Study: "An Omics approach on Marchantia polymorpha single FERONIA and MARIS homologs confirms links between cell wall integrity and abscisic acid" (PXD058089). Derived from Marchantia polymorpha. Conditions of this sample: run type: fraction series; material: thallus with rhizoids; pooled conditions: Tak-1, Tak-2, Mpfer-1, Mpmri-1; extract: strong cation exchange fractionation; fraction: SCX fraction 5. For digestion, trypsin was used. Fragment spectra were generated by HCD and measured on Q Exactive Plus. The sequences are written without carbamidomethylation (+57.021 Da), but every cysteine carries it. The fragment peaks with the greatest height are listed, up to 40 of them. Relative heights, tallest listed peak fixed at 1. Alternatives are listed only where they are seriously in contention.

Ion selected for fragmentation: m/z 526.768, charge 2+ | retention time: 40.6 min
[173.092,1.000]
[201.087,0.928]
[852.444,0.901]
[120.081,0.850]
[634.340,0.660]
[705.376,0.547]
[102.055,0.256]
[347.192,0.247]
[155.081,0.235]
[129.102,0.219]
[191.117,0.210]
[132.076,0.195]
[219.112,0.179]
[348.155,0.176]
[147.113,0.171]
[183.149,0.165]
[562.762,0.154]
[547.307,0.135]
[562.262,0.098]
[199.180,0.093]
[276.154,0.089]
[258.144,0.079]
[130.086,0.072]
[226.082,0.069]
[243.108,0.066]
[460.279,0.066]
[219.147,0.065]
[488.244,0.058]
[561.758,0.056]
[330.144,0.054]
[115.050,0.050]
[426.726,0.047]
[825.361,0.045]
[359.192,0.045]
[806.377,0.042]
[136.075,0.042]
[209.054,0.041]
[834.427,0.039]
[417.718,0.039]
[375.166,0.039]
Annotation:
y1 +K: 147.113
y2 +E: 276.154
y3 +A: 347.192
y4 +I: 460.279
y5 +S: 547.307
y6 +S: 634.340
y7 +A: 705.376
y8 +F: 852.444
y8++: 426.726
b2 +AE: 201.087
b3 +F: 348.155
y1-H2O: 129.102
y1-NH3: 130.086
y2-H2O: 258.144
y8-H2O: 834.427
y8-H2O++: 417.718
b3-H2O: 330.144
a2: 173.092
internal FA-CO: 191.117
internal FA: 219.112
internal ASSI: 359.192
immonium E: 102.055
immonium F: 120.081
Assignment: AEFASSIAEK
Match confidence: 99%
Modifications: none
Molecular formula: C46H73N11O17
Calculated monoisotopic mass: 1051.5186 Da
Intensity explained: 82%
Bonds covered: 8 of 9